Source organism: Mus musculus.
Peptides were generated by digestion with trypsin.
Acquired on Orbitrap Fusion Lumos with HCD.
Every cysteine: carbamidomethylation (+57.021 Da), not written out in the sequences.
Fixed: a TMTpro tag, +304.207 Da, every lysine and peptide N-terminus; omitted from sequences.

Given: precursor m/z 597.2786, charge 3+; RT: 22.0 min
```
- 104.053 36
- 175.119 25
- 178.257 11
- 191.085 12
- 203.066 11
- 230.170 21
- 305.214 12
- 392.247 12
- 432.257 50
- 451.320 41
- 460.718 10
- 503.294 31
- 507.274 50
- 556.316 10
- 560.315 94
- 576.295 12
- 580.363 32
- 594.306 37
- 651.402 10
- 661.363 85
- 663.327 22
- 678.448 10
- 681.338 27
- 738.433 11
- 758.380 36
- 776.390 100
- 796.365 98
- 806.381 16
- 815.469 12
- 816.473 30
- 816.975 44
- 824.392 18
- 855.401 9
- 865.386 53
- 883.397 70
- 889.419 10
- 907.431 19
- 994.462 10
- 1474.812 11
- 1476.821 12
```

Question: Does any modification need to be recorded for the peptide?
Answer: No, nothing to report.

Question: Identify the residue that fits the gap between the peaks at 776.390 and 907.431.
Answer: The gap is 131.041, which matches methionine (M), residue mass 131.040.

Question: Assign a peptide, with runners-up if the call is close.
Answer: SDSSDSMDTGAGSIR
Probability correct: 0.99
Could also be: none in contention

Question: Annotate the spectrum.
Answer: 104.053 [M immonium], 175.119 [y1], 203.066 [internal DS], 305.214 [tag ion], 392.247 [b1], 432.257 [y4], 503.294 [y5], 507.274 [b2], 560.315 [y6], 576.295 [b3-H2O], 594.306 [b3], 661.363 [y7], 663.327 [b4-H2O], 681.338 [b4], 758.380 [y8-H2O], 776.390 [y8], 796.365 [b5], 855.401 [a6], 865.386 [b6-H2O], 883.397 [b6], 889.419 [y9-H2O], 907.431 [y9], 994.462 [y10]

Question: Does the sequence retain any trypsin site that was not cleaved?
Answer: None.

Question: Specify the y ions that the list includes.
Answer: y1, y4, y5, y6, y7, y8, y9 and y10.